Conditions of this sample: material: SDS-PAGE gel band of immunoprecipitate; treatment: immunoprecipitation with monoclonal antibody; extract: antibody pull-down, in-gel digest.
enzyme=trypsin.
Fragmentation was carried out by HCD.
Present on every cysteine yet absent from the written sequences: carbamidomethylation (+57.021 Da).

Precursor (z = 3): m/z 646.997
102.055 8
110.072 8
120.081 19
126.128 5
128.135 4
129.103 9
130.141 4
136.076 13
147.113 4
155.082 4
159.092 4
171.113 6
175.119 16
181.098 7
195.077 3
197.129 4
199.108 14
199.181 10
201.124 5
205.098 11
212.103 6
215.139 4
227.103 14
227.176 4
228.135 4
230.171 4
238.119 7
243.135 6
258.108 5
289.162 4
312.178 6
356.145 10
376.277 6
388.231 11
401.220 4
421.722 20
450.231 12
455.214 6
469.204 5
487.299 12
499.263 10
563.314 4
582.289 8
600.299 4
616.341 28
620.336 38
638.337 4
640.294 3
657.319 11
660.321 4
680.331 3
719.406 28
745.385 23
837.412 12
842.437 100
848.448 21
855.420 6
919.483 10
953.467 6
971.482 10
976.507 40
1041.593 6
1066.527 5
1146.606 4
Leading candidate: NPSTSLGPTLEPEEVVNR
P(correct): 99%
Modified residues: none; Calculated monoisotopic mass: 1937.9694 Da; Share of listed intensity explained: 54%; From protein: Estradiol 17-beta-dehydrogenase 11 (HSD17B11, Q8NBQ5); Order taken from the database: N1-P2, S3-L6, P8-T9
Identified fragments: imm E at 102.055; internal GP at 155.082; internal LG at 171.113; y1 at 175.119; internal PT-H2O at 181.098; b2-NH3 at 195.077; internal TL-H2O at 197.129; internal PT at 199.108; internal SL at 201.124; b2 at 212.103; internal TL at 215.139; internal EP at 227.103; internal LE at 243.135; y2 at 289.162; internal EPE at 356.145; y3 at 388.231; y7²⁺ at 421.722; internal PEEV at 455.214; b5-H2O at 469.204; y4 at 487.299; b6-H2O at 582.289; b6 at 600.299; y5 at 616.341; b7-NH3 at 640.294; b7 at 657.319; y6 at 745.385; b9-H2O at 837.412; y7 at 842.437; b9 at 855.420; y8-H2O at 953.467; y8 at 971.482